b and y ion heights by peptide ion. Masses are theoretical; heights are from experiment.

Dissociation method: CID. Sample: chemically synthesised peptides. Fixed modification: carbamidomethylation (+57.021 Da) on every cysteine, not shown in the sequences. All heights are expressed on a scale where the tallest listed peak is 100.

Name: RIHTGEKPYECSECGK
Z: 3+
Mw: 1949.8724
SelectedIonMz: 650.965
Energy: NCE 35
204.129 : 2 = b3^2
204.134 : 2 = y2
247.107 : 1 = y4^2
270.192 : 3 = b2
283.164 : 1 = b5^2
347.685 : 5 = b6^2
364.165 : 13 = y3
407.251 : 12 = b3
411.733 : 23 = b7^2
435.160 : 1 = y7^2
460.259 : 9 = b8^2
493.208 : 4 = y4
508.299 : 4 = b4
541.791 : 12 = b9^2
565.218 : 100 = y9^2
565.320 : 100 = b5
580.240 : 10 = y5
606.312 : 19 = b10^2
629.266 : 29 = y10^2
686.327 : 6 = b11^2
694.363 : 44 = b6
722.298 : 4 = y12^2
729.843 : 3 = b12^2
740.270 : 24 = y6
772.821 : 6 = y13^2
794.365 : 27 = b13^2
822.458 : 76 = b7
841.351 : 3 = y14^2
869.313 : 29 = y7
874.380 : 7 = b14^2
897.893 : 6 = y15^2
902.891 : 18 = b15^2
919.511 : 1 = b8
1032.376 : 15 = y8
1082.574 : 1 = b9
1129.429 : 48 = y9
1257.524 : 1 = y10
1371.647 : 1 = b11
1386.566 : 1 = y11
1443.588 : 1 = y12
1587.722 : 1 = b13

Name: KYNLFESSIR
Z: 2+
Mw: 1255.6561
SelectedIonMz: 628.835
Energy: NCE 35
175.119 : 1 = y1
288.203 : 2 = y2
292.166 : 8 = b2
296.158 : 1 = y5^2
333.684 : 1 = b5^2
369.693 : 1 = y6^2
375.235 : 7 = y3
398.205 : 1 = b6^2
406.208 : 3 = b3
426.235 : 1 = y7^2
441.721 : 3 = b7^2
462.267 : 38 = y4
483.256 : 1 = y8^2
485.237 : 1 = b8^2
519.293 : 9 = b4
564.788 : 2 = y9^2
591.310 : 41 = y5
666.361 : 8 = b5
738.378 : 100 = y6
795.404 : 13 = b6
851.462 : 40 = y7
882.436 : 2 = b7
965.505 : 91 = y8
969.468 : 3 = b8
1082.552 : 6 = b9
1128.568 : 93 = y9

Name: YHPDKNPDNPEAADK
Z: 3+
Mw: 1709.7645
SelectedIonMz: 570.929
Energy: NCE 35
167.092 : 1 = y3^2
257.108 : 1 = b4^2
262.140 : 1 = y2
267.132 : 1 = y5^2
301.130 : 26 = b2
315.658 : 1 = y6^2
333.177 : 1 = y3
372.680 : 1 = y7^2
378.177 : 1 = b6^2
398.182 : 1 = b3
404.214 : 1 = y4
430.193 : 1 = y8^2
478.720 : 1 = y9^2
484.217 : 3 = b8^2
513.209 : 1 = b4
533.257 : 1 = y5
535.741 : 1 = y10^2
541.239 : 1 = b9^2
589.765 : 1 = b10^2
599.789 : 2 = y11^2
630.309 : 3 = y6
641.304 : 1 = b5
654.286 : 1 = b11^2
657.302 : 1 = y12^2
689.805 : 1 = b12^2
705.828 : 100 = y13^2
725.323 : 1 = b13^2
744.352 : 4 = y7
755.347 : 1 = b6
774.358 : 1 = y14^2
782.837 : 1 = b14^2
852.400 : 1 = b7
859.379 : 1 = y8
956.432 : 4 = y9
967.427 : 1 = b8
1070.475 : 2 = y10
1081.470 : 1 = b9
1198.570 : 1 = y11
1307.565 : 1 = b11

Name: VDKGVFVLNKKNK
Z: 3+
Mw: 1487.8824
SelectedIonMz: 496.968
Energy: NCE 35
147.113 : 4 = y1
172.102 : 1 = b3^2
195.129 : 1 = y3^2
215.103 : 20 = b2
250.147 : 1 = b5^2
259.176 : 2 = y4^2
261.156 : 25 = y2
316.198 : 4 = y5^2
323.682 : 2 = b6^2
343.198 : 6 = b3
372.740 : 15 = y6^2
373.216 : 15 = b7^2
389.251 : 12 = y3
400.219 : 6 = b4
422.274 : 8 = y7^2
429.758 : 7 = b8^2
486.779 : 16 = b9^2
499.287 : 6 = b5
517.346 : 14 = y4
545.343 : 8 = y9^2
550.827 : 4 = b10^2
573.853 : 100 = y10^2
614.874 : 44 = b11^2
631.389 : 44 = y5
637.901 : 92 = y11^2
646.356 : 27 = b6
671.896 : 75 = b12^2
695.414 : 56 = y12^2
744.473 : 19 = y6
745.424 : 39 = b7
843.541 : 3 = y7
858.508 : 7 = b8
972.551 : 3 = b9
990.609 : 2 = y8
1089.678 : 1 = y9
1100.646 : 2 = b10
1146.699 : 1 = y10
1228.741 : 1 = b11

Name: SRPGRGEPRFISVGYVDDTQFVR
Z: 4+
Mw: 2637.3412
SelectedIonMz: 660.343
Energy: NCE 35
199.611 : 1 = b4^2
204.451 : 1 = b6^3
211.132 : 1 = y3^2
244.140 : 4 = b2
274.187 : 2 = y2
275.161 : 1 = y4^2
277.662 : 5 = b5^2
306.172 : 2 = b6^2
331.849 : 5 = b9^3
341.193 : 1 = b3
370.694 : 33 = b7^2
380.872 : 3 = b10^3
383.198 : 1 = y6^2
398.215 : 1 = b4
418.567 : 2 = b11^3
419.220 : 1 = b8^2
421.256 : 14 = y3
440.712 : 1 = y7^2
490.246 : 5 = y8^2
497.270 : 5 = b9^2
499.608 : 35 = b14^3
549.314 : 17 = y4
553.962 : 60 = b15^3
554.316 : 60 = b5
586.985 : 56 = b16^3
600.288 : 2 = y10^2
601.313 : 3 = y15^3
611.337 : 5 = b6
627.347 : 6 = b11^2
650.362 : 41 = y5
663.669 : 6 = b18^3
697.352 : 7 = b19^3
720.397 : 10 = b13^2
740.380 : 100 = b7
747.719 : 6 = y19^3
748.908 : 39 = b14^2
749.880 : 11 = y13^2
765.389 : 40 = y6
766.726 : 19 = y20^3
799.077 : 32 = y21^3
822.084 : 72 = b22^3
830.439 : 56 = b15^2
837.433 : 1 = b8
851.110 : 1 = y22^3
880.416 : 86 = y7
901.465 : 1 = y15^2
937.487 : 5 = b17^2
949.992 : 41 = y16^2
979.484 : 19 = y8
993.534 : 1 = b9
995.000 : 1 = b18^2
1014.513 : 1 = y17^2
1043.024 : 6 = y18^2
1045.524 : 1 = b19^2
1109.554 : 3 = b20^2
1121.074 : 1 = y19^2
1142.548 : 4 = y9
1199.569 : 4 = y10
1253.686 : 1 = b11
1298.638 : 1 = y11
1385.670 : 1 = y12
1498.754 : 1 = y13
1645.822 : 1 = y14

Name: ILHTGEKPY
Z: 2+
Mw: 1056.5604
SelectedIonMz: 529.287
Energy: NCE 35
182.081 : 1 = y1
227.175 : 3 = b2
233.145 : 1 = b4^2
279.134 : 20 = y2
297.150 : 1 = y5^2
326.177 : 1 = b6^2
364.234 : 19 = b3
390.224 : 1 = b7^2
407.229 : 58 = y3
416.203 : 100 = y7^2
438.751 : 14 = b8^2
465.282 : 9 = b4
472.745 : 10 = y8^2
522.303 : 2 = b5
536.271 : 1 = y4
593.293 : 14 = y5
651.346 : 5 = b6
694.341 : 24 = y6
779.441 : 14 = b7
831.400 : 12 = y7
876.494 : 1 = b8
944.484 : 1 = y8

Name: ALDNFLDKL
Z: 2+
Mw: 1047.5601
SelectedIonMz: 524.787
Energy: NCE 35
185.128 : 23 = b2
260.197 : 20 = y2
300.155 : 13 = b3
318.192 : 1 = y5^2
375.213 : 30 = y6^2
375.224 : 30 = y3
414.198 : 7 = b4
432.727 : 9 = y7^2
459.240 : 91 = b8^2
488.308 : 36 = y4
489.269 : 20 = y8^2
561.267 : 21 = b5
635.376 : 12 = y5
674.351 : 19 = b6
749.419 : 24 = y6
789.378 : 31 = b7
864.446 : 100 = y7
917.473 : 59 = b8
977.530 : 1 = y8

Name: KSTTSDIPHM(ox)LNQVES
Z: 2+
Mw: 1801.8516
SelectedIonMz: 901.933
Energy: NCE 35
317.182 : 1 = b3
334.161 : 1 = y3
418.230 : 2 = b4
462.219 : 2 = y4
484.246 : 2 = b9^2
487.224 : 2 = y8^2
505.262 : 3 = b5
576.262 : 3 = y5
592.292 : 1 = y10^2
614.306 : 4 = b11^2
620.289 : 20 = b6
649.806 : 1 = y11^2
671.327 : 6 = b12^2
689.346 : 5 = y6
693.322 : 1 = y12^2
733.373 : 69 = b7
735.356 : 19 = b13^2
784.891 : 49 = b14^2
794.370 : 4 = y14^2
830.425 : 5 = b8
836.382 : 13 = y7
849.412 : 100 = b15^2
967.484 : 11 = b9
973.441 : 7 = y8
1070.494 : 73 = y9
1114.520 : 6 = b10
1183.578 : 16 = y10
1227.604 : 9 = b11
1298.604 : 2 = y11
1341.647 : 5 = b12
1385.637 : 4 = y12
1469.705 : 1 = b13
1486.684 : 1 = y13
1568.774 : 1 = b14
1587.732 : 1 = y14
1674.764 : 2 = y15

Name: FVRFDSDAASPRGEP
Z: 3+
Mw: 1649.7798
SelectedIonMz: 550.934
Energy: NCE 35
245.113 : 1 = y2
247.144 : 1 = b2
278.148 : 4 = y5^2
302.135 : 1 = y3
321.664 : 10 = y6^2
333.174 : 1 = b5^2
357.182 : 7 = y7^2
392.701 : 3 = y8^2
403.245 : 2 = b3
434.203 : 8 = b7^2
450.215 : 1 = y9^2
458.236 : 7 = y4
469.722 : 25 = b8^2
493.731 : 2 = y10^2
505.241 : 51 = b9^2
550.314 : 1 = b4
555.289 : 3 = y5
597.283 : 1 = b11^2
642.321 : 45 = y6
665.341 : 3 = b5
675.333 : 1 = b12^2
702.829 : 2 = y13^2
703.844 : 4 = b13^2
713.358 : 18 = y7
752.363 : 4 = y14^2
752.373 : 4 = b6
768.365 : 100 = b14^2
784.395 : 2 = y8
867.400 : 9 = b7
899.422 : 1 = y9
938.437 : 10 = b8
986.454 : 1 = y10
1009.474 : 5 = b9
1096.506 : 1 = b10